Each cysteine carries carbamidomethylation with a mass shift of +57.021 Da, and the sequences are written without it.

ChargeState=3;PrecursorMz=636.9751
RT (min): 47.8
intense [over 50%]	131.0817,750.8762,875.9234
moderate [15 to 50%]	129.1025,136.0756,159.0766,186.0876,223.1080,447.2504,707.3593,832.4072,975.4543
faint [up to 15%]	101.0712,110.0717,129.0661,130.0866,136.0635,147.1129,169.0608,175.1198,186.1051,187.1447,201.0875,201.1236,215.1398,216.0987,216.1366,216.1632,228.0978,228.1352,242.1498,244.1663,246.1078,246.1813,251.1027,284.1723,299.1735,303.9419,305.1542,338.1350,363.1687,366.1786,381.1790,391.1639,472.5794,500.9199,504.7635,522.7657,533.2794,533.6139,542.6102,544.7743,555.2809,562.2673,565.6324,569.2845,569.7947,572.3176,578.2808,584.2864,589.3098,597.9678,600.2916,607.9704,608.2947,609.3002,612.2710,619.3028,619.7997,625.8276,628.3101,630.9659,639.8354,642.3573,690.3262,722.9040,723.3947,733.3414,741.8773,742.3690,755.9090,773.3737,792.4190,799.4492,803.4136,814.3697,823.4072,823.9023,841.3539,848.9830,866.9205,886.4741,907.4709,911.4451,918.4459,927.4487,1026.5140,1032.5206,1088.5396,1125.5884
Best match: SASYSYLEDRKPYSSR
Confidence in the match: very strong, 99%
Alternative assignments: none found
Modified residues: none
Calculated monoisotopic mass: 1907.9014 Da
Error: +1.1 ppm
Bonds covered: 11 of 15
Protein: Protein phosphatase 1 regulatory subunit 12A (Ppp1r12a, Q9DBR7)
Residues: 907-922
Explained peaks: y14²⁺ = 875.9234, y12²⁺ = 750.8762, a2 = 131.0817, y13²⁺ = 832.4072, b2 = 159.0766, y11²⁺ = 707.3593, int(SY-CO) = 223.1080, imm. Y = 136.0756, y7²⁺ = 447.2504, y10²⁺ = 625.8276, b3 = 246.1078, y14³⁺ = 584.2864, y5 = 609.3002, y8²⁺ = 504.7635, y14-H2O²⁺ = 866.9205, b3-H2O = 228.0978, int(SY) = 251.1027, y9²⁺ = 569.2845, y1 = 175.1198, y12-NH3²⁺ = 742.3690, y15²⁺ = 911.4451, y13-NH3²⁺ = 823.9023, parent-H2O³⁺ = 630.9659, b4-H2O = 391.1639, y5²⁺ = 305.1542, b12-H2O²⁺ = 690.3262, y12-H2O²⁺ = 741.8773, y13-H2O²⁺ = 823.4072, int(SYS) = 338.1350

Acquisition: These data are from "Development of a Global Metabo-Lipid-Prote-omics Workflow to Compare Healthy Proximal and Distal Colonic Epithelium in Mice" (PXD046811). organism=Mus musculus. Experimental condition: genotype: wild type; health: healthy. Proteins were subjected to digestion with trypsin. Fragmentation: HCD; instrument: Q Exactive HF-X.